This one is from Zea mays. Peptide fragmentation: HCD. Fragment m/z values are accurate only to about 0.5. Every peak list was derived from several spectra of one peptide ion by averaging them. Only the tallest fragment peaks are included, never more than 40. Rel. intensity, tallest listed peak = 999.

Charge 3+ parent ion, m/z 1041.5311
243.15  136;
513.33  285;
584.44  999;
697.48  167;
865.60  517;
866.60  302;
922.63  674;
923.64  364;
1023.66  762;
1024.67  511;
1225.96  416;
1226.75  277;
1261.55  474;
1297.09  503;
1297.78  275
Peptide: SEDAGAAATSASLAALHEVM[Oxidation]SLTGPALPGAALR - 90%
Chemical formula: C132H220N38O47S; Monoisotopic mass: 3121.5714 Da; Order not shown by the fragments: S1-A6, T9-L22, P25-A26, P28-R33
Annotation:
- 513.33: b6-H2O+
- 584.44: y6+
- 697.48: y7+
- 865.60: y9+
- 866.60: y9+ 13C
- 922.63: y10+
- 923.64: y10+ 13C
- 1023.66: y11+
- 1024.67: y11+ 13C
- 1225.96: y25++
- 1261.55: y26++
- 1297.09: y27++